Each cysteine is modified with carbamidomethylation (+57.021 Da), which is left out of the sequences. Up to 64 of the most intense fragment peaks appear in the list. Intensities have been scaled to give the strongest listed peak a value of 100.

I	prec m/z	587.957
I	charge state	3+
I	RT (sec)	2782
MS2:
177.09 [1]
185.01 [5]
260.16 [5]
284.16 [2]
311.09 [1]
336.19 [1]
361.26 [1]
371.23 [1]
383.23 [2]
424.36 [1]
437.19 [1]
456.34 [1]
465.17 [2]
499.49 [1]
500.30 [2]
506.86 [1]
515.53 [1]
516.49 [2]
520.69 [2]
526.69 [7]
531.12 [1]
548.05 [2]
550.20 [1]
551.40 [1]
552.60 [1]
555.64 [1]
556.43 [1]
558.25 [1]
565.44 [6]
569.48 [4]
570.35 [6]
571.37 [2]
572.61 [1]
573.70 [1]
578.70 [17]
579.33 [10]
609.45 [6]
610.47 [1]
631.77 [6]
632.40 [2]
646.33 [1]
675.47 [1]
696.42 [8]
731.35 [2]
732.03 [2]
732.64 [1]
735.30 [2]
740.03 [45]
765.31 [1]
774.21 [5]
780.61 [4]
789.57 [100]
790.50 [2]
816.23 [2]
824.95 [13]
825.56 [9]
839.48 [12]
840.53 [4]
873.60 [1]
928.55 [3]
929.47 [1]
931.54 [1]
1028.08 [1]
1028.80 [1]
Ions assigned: 185.01 [b2], 526.69 [y14+++], 631.77 [y11++], 696.42 [y12++], 740.03 [y13++], 789.57 [y14++], 824.95 [y15++]
Interpretation: IAVSEACTNAVQHAYK
How sure: firm, 99%
PTMs: only the fixed ones; Formula: C75H120N22O25S; Monoisotopic mass: 1760.8516 Da; From protein: Serine-protein kinase RsbW (rsbW, P17904); Precursor neutral mass: 1760.849 Da; Order taken from the database: A6-K16

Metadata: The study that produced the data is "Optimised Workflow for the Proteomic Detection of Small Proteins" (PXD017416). Sampled organism(s): Bacillus subtilis subsp. subtilis str. 168. Sample conditions: strain: 168 trp+; material: cells; extract: trypsin digest; method: LTQ Orbitrap Elite, CID. Cleavage enzyme: trypsin. Fragmentation mode: CID. Fragment m/z values are accurate only to about 0.5.